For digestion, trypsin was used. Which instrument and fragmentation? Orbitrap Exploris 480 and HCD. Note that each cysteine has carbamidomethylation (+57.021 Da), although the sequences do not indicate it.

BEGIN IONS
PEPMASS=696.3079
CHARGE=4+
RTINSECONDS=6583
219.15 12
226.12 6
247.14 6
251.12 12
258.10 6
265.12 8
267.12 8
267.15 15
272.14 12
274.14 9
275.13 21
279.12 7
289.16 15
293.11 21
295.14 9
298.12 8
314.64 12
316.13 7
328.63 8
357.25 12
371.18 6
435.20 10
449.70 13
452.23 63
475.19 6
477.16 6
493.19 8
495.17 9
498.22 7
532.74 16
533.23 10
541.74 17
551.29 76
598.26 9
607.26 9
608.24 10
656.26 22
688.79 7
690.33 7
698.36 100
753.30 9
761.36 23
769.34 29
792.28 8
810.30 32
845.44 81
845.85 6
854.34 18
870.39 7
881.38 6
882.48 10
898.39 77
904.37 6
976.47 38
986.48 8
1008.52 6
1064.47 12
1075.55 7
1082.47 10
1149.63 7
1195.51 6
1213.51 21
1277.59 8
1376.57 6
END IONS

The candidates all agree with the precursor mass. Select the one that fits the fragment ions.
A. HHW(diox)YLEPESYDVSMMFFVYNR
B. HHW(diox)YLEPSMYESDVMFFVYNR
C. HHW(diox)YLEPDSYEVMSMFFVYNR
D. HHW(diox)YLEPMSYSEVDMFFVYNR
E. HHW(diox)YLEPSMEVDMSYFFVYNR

Chosen: B (HHW(diox)YLEPSMYESDVMFFVYNR).

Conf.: 0.90
Ions assigned: 219.15 internal FV-CO | 247.14 internal FV | 251.12 internal MF-CO | 265.12 internal YE-CO | 267.15 internal FF-CO | 272.14 y2-NH3 | 275.13 b2 | 279.12 internal MF | 289.16 y2 | 293.11 internal YE | 295.14 internal FF | 298.12 internal PSM-H2O | 316.13 internal PSM | 328.63 b4 2+ | 435.20 y3-NH3 | 449.70 b6 2+ | 452.23 y3 | 475.19 b3-H2O | 493.19 b3 | 495.17 internal YESD | 498.22 b7 2+ | 532.74 b8-H2O 2+ | 541.74 b8 2+ | 551.29 y4 | 598.26 b9-H2O 2+ | 607.26 b9 2+ | 608.24 internal PSMYE | 656.26 b4 | 688.79 b10 2+ | 698.36 y5 | 769.34 b5 | 845.44 y6 | 854.34 b13 2+ | 870.39 a6 | 898.39 b6 | 976.47 y7 | 1064.47 b8-H2O | 1082.47 b8 | 1195.51 b9-H2O | 1213.51 b9 | 1277.59 y10 | 1376.57 b10